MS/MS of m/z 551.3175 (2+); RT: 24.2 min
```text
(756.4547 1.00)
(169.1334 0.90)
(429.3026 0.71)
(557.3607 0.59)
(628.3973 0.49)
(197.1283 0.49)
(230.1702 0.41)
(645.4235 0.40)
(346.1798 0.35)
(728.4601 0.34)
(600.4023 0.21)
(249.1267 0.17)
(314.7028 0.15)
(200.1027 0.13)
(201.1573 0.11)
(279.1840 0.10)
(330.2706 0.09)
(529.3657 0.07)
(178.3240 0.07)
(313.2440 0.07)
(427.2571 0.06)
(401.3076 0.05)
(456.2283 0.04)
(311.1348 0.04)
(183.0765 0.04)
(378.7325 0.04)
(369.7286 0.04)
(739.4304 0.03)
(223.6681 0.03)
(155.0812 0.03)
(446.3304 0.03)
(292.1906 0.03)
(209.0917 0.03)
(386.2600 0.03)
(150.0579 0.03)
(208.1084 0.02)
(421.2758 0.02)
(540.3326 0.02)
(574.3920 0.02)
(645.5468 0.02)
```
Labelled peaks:
mz,ion
150.0579,y1
249.1267,y2
346.1798,y3
429.3026,b2
557.3607,b3
628.3973,b4
314.7028,b4++
756.4547,b5
378.7325,b5++
427.2571,b6++
456.2283,y4-H2O
540.3326,b3-NH3
739.4304,b5-NH3
369.7286,b5-H2O++
330.2706,a1
401.3076,a2
529.3657,a3
600.4023,a4
728.4601,a5
169.1334,internal PV-CO
197.1283,internal PV
200.1027,internal AQ
230.1702,intact tag
Hits: {"K(+229.16)AQAQPVM": 0.80}
Observed mass: 1100.620 Da

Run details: The specimen is from Homo sapiens. Recorded for this sample: material: cultured cells. Proteins were subjected to digestion with trypsin. Fragmentation was carried out by HCD, with Orbitrap Fusion Lumos as the instrument.